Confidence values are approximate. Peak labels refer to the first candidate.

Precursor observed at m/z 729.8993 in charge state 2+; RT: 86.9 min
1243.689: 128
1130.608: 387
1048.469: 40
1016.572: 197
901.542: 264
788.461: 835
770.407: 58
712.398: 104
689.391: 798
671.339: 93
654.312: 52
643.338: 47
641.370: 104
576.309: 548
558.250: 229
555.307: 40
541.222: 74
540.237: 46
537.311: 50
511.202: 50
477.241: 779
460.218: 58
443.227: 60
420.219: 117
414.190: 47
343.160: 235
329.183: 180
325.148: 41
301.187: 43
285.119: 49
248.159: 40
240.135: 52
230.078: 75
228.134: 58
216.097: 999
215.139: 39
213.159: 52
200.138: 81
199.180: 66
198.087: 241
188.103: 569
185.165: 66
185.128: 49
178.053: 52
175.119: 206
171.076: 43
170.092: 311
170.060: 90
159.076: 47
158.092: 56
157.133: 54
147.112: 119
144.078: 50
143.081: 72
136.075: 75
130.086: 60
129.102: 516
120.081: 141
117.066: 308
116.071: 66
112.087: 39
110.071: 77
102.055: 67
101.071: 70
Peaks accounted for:
175.119  y1
420.219  y4
477.241  y5
576.309  y6
689.391  y7
788.461  y8
901.542  y9
1016.572  y10
1130.608  y11
1243.689  y12
216.097  b2
329.183  b3
443.227  b4
558.250  b5
671.339  b6
770.407  b7
158.092  y1-NH3
460.218  y5-NH3
198.087  b2-H2O
540.237  b5-H2O
541.222  b5-NH3
654.312  b6-NH3
117.066  a1
188.103  a2
301.187  a3
643.338  a6
157.133  int AI-CO
185.128  int AI
185.165  int IV-CO
200.138  int IN-CO
213.159  int IV
228.134  int IN
230.078  int ND
343.160  int IND
112.087  Imm-R-NH3
Peptide: [+57.0215]-SAINDIVLVGGSTR
Certainty: uncertain
Neutral mass: 1457.784 Da

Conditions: This sample is of Acyrthosiphon pisum origin. Sample conditions: strain: LL01; material: hemolymph; extract: hemolymph supernatant, 2D gel spot, trypsin digest; fraction: 2D gel spot 7. The proteins underwent trypsin digestion. Analysis was carried out on Q Exactive.